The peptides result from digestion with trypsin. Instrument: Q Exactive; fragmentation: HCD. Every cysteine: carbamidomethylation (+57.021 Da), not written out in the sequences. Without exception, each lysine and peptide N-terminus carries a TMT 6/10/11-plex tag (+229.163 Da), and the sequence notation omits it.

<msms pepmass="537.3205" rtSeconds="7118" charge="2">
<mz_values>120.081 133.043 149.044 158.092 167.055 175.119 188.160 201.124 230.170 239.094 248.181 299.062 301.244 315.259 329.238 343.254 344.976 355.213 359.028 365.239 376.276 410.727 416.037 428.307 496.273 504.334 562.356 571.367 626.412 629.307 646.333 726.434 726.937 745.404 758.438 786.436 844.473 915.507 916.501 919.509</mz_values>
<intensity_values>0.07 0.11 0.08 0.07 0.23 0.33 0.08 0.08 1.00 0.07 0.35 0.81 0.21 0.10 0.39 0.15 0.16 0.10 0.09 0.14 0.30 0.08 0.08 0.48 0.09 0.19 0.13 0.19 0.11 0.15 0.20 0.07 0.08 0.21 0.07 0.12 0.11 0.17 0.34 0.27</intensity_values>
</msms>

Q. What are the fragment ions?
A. {"175.119": "y1 +R", "646.333": "y5", "745.404": "y6 +V", "329.238": "b1 +V", "428.307": "b2 +V", "626.412": "b4 +PT", "786.436": "b5 +C", "158.092": "y1-NH3", "629.307": "y5-NH3", "301.244": "a1", "758.438": "a5", "133.043": "imm C(cam)", "230.170": "tag ion"}

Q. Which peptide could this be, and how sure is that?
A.
* VVPTCLR | 0.99

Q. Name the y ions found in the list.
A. y1, y5 and y6.